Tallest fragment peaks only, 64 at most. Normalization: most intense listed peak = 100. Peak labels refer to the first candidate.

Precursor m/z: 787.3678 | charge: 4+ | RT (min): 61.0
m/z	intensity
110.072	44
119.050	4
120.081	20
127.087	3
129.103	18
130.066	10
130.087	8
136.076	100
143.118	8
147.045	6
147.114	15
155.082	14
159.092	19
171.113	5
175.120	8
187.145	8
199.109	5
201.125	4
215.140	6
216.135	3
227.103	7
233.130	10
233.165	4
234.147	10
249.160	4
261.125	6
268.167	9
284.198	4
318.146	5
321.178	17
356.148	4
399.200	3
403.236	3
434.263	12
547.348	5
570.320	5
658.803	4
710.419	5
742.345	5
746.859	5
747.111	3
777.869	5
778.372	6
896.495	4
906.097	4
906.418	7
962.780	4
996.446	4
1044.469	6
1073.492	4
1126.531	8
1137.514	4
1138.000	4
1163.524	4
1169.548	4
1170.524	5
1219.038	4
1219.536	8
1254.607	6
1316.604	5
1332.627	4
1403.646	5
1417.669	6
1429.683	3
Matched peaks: 147.114 y1, 234.147 y2, 321.178 y3, 434.263 y4, 547.348 y5, 710.419 y6, 896.495 y7, 1254.607 y10, 1417.669 y11, 777.869 y12++, 1163.524 y18++, 962.780 y23+++, 261.125 b2, 318.146 b3, 1316.604 b11, 658.803 b11++, 1219.038 b19++, 129.103 y1-H2O, 130.087 y1-NH3, 216.135 y2-H2O, 1169.548 b10-H2O, 1170.524 b10-NH3, 233.130 a2, 127.087 int PG-CO, 143.118 int GI-CO, 155.082 int PG, 171.113 int GI, 201.125 int LS, 268.167 int PGI, 284.198 int GIL, 110.072 H immonium, 136.076 Y immonium, 159.092 W immonium, 778.372 y12++ 13C, 1219.536 b19++ 13C
Top candidate: YPGILYNHDNEYLHYQDDWYILSSK
Posterior probability: 0.99
Formula: C147H200N34O44
Cleavages seen: 14 of 24
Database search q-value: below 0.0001
Neutral mass: 3145.442 Da
Order not fixed by the main ion series: Y1-P2, I4-N7, H8-E11, Y12-L13, Q16-D18

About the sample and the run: Cleavage enzyme: trypsin. For these spectra the fragmentation method was HCD.